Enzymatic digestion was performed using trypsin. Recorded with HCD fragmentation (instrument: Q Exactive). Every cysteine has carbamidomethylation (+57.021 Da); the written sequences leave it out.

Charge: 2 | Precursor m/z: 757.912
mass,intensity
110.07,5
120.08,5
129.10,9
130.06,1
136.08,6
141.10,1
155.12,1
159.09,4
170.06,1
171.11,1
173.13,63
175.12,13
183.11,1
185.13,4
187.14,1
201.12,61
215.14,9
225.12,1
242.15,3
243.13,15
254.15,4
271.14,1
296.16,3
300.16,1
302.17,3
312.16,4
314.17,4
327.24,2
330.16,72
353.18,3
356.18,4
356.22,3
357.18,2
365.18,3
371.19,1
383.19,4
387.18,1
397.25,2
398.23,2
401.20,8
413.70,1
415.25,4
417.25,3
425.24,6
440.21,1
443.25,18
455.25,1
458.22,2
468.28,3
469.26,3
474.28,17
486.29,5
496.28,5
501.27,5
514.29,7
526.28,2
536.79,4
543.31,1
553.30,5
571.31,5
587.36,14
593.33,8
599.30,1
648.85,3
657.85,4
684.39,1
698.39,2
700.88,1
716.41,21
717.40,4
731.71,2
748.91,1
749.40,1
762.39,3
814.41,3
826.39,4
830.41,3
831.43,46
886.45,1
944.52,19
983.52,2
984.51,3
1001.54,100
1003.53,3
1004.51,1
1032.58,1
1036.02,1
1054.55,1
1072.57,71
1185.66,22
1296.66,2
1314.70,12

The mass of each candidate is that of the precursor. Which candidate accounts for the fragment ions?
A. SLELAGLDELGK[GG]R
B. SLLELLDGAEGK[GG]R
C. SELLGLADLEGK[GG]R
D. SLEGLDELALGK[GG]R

Option A.

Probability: 99%
Ion assignments: 171.11 [int GL], 173.13 [a2+], 175.12 [y1+], 183.11 [b2-H2O+], 185.13 [int LA], 201.12 [b2+], 215.14 [int LE-CO], 225.12 [int LE-H2O], 242.15 [int LAG], 243.13 [int LE], 296.16 [int ELA-H2O], 300.16 [int ELG], 302.17 [a3+], 312.16 [b3-H2O+], 314.17 [int ELA], 330.16 [b3+], 356.22 [int LEL], 357.18 [int AGLD], 371.19 [int ELAG], 415.25 [a4+], 417.25 [y2+], 425.24 [b4-H2O+], 443.25 [b4+], 474.28 [y3+], 486.29 [a5+], 496.28 [b5-H2O+], 501.27 [y8++], 514.29 [b5+], 536.79 [y9++], 543.31 [a6+], 553.30 [b6-H2O+], 571.31 [b6+], 587.36 [y4+], 593.33 [y10++], 648.85 [y11-H2O++], 657.85 [y11++], 684.39 [b7+], 698.39 [y5-H2O+], 716.41 [y5+], 748.91 [precursor-H2O++], 749.40 [precursor-NH3++], 814.41 [y6-NH3+], 831.43 [y6+], 944.52 [y7+], 983.52 [y8-H2O+], 984.51 [y8-NH3+], 1001.54 [y8+], 1072.57 [y9+], 1185.66 [y10+], 1314.70 [y11+]